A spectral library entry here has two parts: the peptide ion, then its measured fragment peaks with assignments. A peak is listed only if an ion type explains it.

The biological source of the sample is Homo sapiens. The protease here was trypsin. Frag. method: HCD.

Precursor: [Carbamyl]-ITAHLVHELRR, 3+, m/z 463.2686
110.072		401 [Imm-H]
112.087		61 [Imm-R-NH3]
129.102		999 [a1]
157.097		243 [b1]
175.119		395 [y1]
209.103		105 [AH internal]
222.656		175 [y3++]
240.133		117 [b2-H2O]
251.150		112 [HL internal]
258.145		72 [b2]
292.141		33 [TAH-H2O internal]
310.150		137 [TAH internal]
322.187		81 [AHL internal]
353.877		255 [y8+++]
355.705		80 [y5++]
377.556		54 [y9+++]
405.239		187 [y6++]
411.240		98 [y10+++]
423.236		71 [TAHL internal]
444.304		54 [y3]
521.799		118 [y8-NH3++]
530.312		522 [y8++]
556.317		48 [y4-NH3]
557.318		64 [y9-NH3++]
565.831		454 [y9++]
573.345		38 [y4]
607.348		38 [b10++]
607.842		103 [y10-NH3++]
616.354		819 [y10++]
693.383		74 [y5-NH3]
710.405		61 [y5]
792.447		73 [y6-NH3]
809.475		49 [y6]
905.534		47 [y7-NH3]
Reliability: 0.99

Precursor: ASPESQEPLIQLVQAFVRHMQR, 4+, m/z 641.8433
183.149		59 [PL-CO internal]
199.108		50 [PE-CO internal]
211.144		51 [PL internal]
216.098		42 [SQ internal]
227.103		110 [PE internal]
242.151		73 [IQ internal]
258.110		17 [QE internal]
296.125		17 [SPE-H2O internal]
314.133		52 [SPE internal]
442.194		68 [PESQ internal]
452.285		32 [PLIQ internal]
522.780		91 [y8++]
571.234		354 [PESQE internal]
578.299		49 [y9-NH3++]
586.810		216 [y9++]
612.688		53 [y15+++]
636.344		495 [y10++]
668.286		82 [PESQEP internal]
684.375		29 [y11-NH3++]
692.885		679 [y11++]
729.307		71 [b7]
748.405		187 [y12-NH3++]
756.915		999 [y12++]
802.761		26 [y20+++]
803.091		56 [y20+++ 13C]
804.946		29 [y13-NH3++]
813.458		388 [y13++]
870.006		57 [y14++]
910.020		27 [y15-NH3++]
918.526		336 [y15++]
939.441		66 [b9]
956.483		17 [y7-NH3]
983.046		42 [y16++]
1090.587		79 [y18++]
1091.095		122 [y18++ 13C]
1155.115		29 [y19++]
Reliability: 0.99

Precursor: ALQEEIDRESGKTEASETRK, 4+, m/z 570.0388
157.134		999 [a2]
185.129		330 [b2]
231.097		76 [TE internal]
404.262		196 [y3]
461.235		150 [y8++]
493.592		90 [y13+++]
533.301		92 [y4]
552.279		97 [y19++++]
612.645		193 [y16+++]
620.340		360 [y5]
655.655		650 [y17+++]
691.375		463 [y6]
698.341		918 [y18+++]
736.037		109 [y19+++]
739.885		114 [y13++]
797.394		103 [y14++]
820.413		299 [y7]
853.938		76 [y15++]
854.434		143 [y15++ 13C]
918.471		148 [y16++]
921.466		382 [y8]
Reliability: 0.99